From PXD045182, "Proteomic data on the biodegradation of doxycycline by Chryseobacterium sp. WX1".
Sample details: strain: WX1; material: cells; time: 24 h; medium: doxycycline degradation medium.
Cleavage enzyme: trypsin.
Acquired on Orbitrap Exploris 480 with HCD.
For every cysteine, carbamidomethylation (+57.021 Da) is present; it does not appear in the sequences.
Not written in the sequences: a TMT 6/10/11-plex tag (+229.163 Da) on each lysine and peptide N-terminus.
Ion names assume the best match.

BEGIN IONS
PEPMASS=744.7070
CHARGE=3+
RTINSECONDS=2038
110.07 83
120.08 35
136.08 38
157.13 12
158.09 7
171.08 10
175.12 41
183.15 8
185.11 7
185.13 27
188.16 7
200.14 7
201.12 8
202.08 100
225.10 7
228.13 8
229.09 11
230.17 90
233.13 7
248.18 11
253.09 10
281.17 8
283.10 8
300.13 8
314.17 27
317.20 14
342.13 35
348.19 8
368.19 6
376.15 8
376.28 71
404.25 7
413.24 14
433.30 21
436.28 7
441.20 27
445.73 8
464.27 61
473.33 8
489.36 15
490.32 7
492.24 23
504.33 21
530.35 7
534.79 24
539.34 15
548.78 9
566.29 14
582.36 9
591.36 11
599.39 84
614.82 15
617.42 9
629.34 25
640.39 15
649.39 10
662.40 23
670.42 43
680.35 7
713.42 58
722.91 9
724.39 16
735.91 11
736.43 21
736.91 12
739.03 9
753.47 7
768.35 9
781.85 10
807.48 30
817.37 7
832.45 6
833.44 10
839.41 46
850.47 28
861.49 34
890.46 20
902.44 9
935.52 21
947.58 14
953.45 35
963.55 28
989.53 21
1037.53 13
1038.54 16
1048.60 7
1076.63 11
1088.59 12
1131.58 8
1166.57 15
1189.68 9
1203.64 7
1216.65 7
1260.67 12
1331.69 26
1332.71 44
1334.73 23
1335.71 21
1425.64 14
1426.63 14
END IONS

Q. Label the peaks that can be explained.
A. 175.12 = y1+, 599.39 = y5+, 670.42 = y6+, 807.48 = y7+, 404.25 = y7++, 1037.53 = y9+, 1166.57 = y10+, 317.20 = b1+, 464.27 = b2+, 724.39 = b4+, 839.41 = b5+, 953.45 = b6+, 1425.64 = b10+, 781.85 = b11++, 817.37 = b12++, 158.09 = y1-NH3+, 582.36 = y5-NH3+, 436.28 = a2+, 739.03 = prec-NH3+++, 376.15 = int PYD, 110.07 = imm. H, 120.08 = imm. F, 136.08 = imm. Y, 230.17 = intact tag, 1038.54 = y9+ iso1

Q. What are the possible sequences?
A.
- SFPYDNLEDDHAPITLR | 0.99

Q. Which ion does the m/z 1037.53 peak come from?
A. What appears at m/z 1037.53 is y9+, namely the last 9 residues (DDHAPITLR), charge 1+.

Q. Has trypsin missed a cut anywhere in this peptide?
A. No.

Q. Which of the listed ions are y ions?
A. y1, y5, y6, y7, y9 and y10.